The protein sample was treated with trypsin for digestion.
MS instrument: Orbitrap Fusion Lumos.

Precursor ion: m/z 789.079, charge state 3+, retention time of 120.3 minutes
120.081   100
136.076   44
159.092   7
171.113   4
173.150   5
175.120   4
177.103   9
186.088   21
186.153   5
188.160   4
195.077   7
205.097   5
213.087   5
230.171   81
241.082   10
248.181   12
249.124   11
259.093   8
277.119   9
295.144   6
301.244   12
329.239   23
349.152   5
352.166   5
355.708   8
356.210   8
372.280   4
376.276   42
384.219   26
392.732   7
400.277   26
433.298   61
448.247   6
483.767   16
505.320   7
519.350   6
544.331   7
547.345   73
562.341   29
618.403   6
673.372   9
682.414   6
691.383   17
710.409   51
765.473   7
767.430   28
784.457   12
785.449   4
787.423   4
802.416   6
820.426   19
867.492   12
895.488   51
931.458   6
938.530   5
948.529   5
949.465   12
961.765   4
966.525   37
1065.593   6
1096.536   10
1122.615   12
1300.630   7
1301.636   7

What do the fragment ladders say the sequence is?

The precursor at m/z 789.079, charge 3+, has a neutral mass of 2364.215 Da.

The y series goes from the C-terminus, and its starting value is water plus a proton (19.018):
y1 376.276: +357.258 = K(+229.16)
y2 433.298: +57.022 = G
y3 562.341: +129.043 = E
y4 691.383: +129.042 = E
y5 820.426: +129.043 = E
y6 949.465: +129.039 = E
y7 1096.536: +147.071 = F
y9 1300.630: +204.094 = tentatively F + G, order unknown
From the final y ion to the whole peptide (MH+): 1064.59 = a gap that this step does not resolve

Starting from a proton (1.007), the b series reads from the N-terminus:
b1 329.239: +328.232 = V with the terminal +229.16
b2 400.277: +71.038 = A
b3 547.345: +147.068 = F
b4 710.409: +163.064 = Y
b5 767.430: +57.021 = G
b6 895.488: +128.058 = Q
b7 966.525: +71.037 = A
b8 1065.593: +99.068 = V
b9 1122.615: +57.022 = G

b 1122.615 plus y 1096.536 differs from the neutral mass plus two protons by 147.08 = F

matched_peptide = [TMT6plex]-VAFYGQAVGFFEEEEGK[TMT6plex]; calculated_mass = 2364.204 Da.

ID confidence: near certain, 99%
Peaks accounted for:
* 120.081 = F immonium
* 136.076 = Y immonium
* 171.113 = int(AV)
* 177.103 = int(GF-CO)
* 186.088 = int(GQ)
* 205.097 = int(GF)
* 230.171 = tag ion
* 241.082 = int(EE-H2O)
* 249.124 = int(FE-CO)
* 259.093 = int(EE)
* 277.119 = int(FE)
* 295.144 = int(FF)
* 301.244 = a1
* 329.239 = b1
* 349.152 = int(YGQ)
* 352.166 = int(GFF)
* 372.280 = a2
* 376.276 = y1
* 400.277 = b2
* 433.298 = y2
* 519.350 = a3
* 544.331 = y3-H2O
* 547.345 = b3
* 562.341 = y3
* 673.372 = y4-H2O
* 682.414 = a4
* 691.383 = y4
* 710.409 = b4
* 767.430 = b5
* 802.416 = y5-H2O
* 820.426 = y5
* 867.492 = a6
* 895.488 = b6
* 931.458 = y6-H2O
* 938.530 = a7
* 949.465 = y6
* 966.525 = b7
* 1065.593 = b8
* 1096.536 = y7
* 1122.615 = b9
* 1300.630 = y9
* 1301.636 = y9 isotope